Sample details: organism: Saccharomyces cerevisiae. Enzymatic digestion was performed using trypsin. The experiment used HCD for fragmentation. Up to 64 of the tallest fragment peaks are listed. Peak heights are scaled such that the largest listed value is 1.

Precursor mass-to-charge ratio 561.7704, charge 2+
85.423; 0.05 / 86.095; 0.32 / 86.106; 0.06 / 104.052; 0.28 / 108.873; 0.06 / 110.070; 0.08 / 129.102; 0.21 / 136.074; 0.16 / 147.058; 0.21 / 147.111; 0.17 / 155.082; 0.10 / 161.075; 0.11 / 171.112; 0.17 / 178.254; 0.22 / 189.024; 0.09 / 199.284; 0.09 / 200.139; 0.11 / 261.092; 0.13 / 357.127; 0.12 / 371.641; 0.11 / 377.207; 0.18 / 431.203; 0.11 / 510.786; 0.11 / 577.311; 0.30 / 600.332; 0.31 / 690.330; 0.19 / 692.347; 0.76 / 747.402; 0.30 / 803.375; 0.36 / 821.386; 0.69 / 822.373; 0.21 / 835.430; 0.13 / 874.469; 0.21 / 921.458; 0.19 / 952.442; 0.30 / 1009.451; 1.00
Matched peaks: 147.111 [y1]; 377.207 [y3]; 577.311 [y5]; 692.347 [y6]; 821.386 [y7]; 952.442 [y8]; 1009.451 [y9]; 171.112 [b2]; 431.203 [b4]; 129.102 [y1-H2O]; 803.375 [y7-H2O]; 261.092 [internal ME]; 86.095 [imm L/I]; 104.052 [imm M]
Sequence: LGMEN(+0.98)SLTEK (firm)
Mods: deamidation on N5
Formula: C46H79N11O19S
Theoretical neutral mass: 1121.5274 Da
Explained intensity: 61%
Bonds covered: 7 of 9
Residues whose order the peaks leave open: S6-L7, T8-E9